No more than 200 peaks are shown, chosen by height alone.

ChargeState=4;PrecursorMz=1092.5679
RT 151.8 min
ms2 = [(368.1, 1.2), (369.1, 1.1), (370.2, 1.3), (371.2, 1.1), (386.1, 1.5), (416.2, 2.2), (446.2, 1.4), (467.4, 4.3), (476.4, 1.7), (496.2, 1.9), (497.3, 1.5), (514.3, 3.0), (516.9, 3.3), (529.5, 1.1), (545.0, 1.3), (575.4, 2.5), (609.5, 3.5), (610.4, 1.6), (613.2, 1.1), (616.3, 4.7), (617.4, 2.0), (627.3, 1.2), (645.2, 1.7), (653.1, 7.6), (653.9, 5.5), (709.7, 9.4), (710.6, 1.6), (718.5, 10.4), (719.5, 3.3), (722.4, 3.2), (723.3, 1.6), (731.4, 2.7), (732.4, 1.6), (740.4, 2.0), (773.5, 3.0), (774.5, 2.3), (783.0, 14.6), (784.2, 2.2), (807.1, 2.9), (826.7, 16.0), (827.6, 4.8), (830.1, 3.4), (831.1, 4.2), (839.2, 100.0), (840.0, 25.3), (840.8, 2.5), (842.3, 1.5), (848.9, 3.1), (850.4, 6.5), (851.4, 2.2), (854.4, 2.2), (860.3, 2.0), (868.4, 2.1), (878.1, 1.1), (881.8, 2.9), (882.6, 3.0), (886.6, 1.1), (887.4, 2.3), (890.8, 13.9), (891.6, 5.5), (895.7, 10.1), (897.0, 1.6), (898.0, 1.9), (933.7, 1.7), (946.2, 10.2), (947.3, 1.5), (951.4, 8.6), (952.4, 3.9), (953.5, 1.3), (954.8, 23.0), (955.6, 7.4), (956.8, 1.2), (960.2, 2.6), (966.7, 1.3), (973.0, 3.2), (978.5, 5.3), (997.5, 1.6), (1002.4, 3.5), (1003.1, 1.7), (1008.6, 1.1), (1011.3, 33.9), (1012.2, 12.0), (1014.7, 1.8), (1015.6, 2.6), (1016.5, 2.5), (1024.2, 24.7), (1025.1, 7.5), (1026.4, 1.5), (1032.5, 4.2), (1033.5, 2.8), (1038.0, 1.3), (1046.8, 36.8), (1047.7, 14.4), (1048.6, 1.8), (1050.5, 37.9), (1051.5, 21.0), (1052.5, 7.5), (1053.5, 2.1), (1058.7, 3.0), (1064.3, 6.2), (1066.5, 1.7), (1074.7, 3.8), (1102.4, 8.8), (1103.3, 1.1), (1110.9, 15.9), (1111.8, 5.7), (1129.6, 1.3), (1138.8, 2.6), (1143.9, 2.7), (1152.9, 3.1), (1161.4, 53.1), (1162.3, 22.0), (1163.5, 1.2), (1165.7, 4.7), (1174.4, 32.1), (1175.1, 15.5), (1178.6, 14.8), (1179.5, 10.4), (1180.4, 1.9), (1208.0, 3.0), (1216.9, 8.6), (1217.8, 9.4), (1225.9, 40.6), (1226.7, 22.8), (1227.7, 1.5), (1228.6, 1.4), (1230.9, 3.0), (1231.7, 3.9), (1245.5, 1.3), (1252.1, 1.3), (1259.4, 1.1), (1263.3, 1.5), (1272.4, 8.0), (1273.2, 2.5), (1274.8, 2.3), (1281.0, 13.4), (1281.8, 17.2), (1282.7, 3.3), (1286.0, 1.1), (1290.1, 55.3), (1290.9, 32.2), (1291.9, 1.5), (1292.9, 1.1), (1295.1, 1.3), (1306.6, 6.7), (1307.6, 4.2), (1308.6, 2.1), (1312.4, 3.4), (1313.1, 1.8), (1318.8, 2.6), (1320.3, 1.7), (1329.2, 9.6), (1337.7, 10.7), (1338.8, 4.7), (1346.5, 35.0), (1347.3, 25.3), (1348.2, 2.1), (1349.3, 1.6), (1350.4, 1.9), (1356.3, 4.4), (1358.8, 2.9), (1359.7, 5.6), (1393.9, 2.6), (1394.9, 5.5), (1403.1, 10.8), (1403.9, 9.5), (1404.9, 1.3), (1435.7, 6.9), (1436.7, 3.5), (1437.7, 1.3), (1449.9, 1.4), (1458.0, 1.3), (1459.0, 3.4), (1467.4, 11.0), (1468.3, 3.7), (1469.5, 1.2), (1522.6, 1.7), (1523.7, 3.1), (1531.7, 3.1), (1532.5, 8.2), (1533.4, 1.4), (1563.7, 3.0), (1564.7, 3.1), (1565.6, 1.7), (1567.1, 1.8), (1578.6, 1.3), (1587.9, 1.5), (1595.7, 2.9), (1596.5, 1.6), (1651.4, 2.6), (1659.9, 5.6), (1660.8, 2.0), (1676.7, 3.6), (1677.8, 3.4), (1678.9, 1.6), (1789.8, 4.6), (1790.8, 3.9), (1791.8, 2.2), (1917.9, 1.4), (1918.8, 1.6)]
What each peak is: 416.2 y(3); 616.3 y(5); 731.4 y(6); 1217.8 y(8); 709.7 y(10) 2+; 783.0 y(11) 2+; 826.7 y(12) 2+; 890.8 y(13) 2+; 954.8 y(14) 2+; 1011.3 y(15) 2+; 1046.8 y(16) 2+; 1110.9 y(17) 2+; 1161.4 y(18) 2+; 1225.9 y(19) 2+; 1290.1 y(20) 2+; 1346.5 y(21) 2+; 1403.1 y(22) 2+; 575.4 b(3); 722.4 b(4); 850.4 b(5); 951.4 b(6); 1050.5 b(7); 1178.6 b(8); 1306.6 b(9); 1435.7 b(10); 718.5 b(10) 2+; 1563.7 b(11); 1676.7 b(12); 839.2 b(12) 2+; 1789.8 b(13); 895.7 b(13) 2+; 1024.2 b(15) 2+; 1174.4 b(18) 2+; 1532.5 b(24) 2+; 1216.9 y(19)-H2O 2+; 1281.0 y(20)-H2O 2+; 1032.5 b(7)-H2O; 617.4 y(5) isotope; 723.3 b(4) isotope; 732.4 y(6) isotope; 851.4 b(5) isotope; 952.4 b(6) isotope; 1051.5 b(7) isotope; 1179.5 b(8) isotope; 1307.6 b(9) isotope; 1436.7 b(10) isotope; 1677.8 b(12) isotope; 1790.8 b(13) isotope
Top candidate: [TMT6plex]-SEEM[Oxidation]QTVQQEQLLQETQALQQSFLSEK[TMT6plex]DSLLQR
How sure: 99%
Runners-up: nothing close
Formula: C180[13C]8H310N48[15N]2O66S
Explained intensity: 56%
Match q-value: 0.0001
From protein: Plectin (PLEC, Q15149)
Protein positions: 2610-2642
Protein's organism: Homo sapiens
Precursor neutral mass: 4366.242 Da
Residues whose order the peaks leave open: S1-E3, E26-K27, S29-L30, L31-R33

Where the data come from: Sample from Homo sapiens. Enzymatic digestion was performed using trypsin. Instrument = Orbitrap Fusion Lumos; fragmentation = CID. Fragment masses are of low resolution, good to about 0.5 m/z.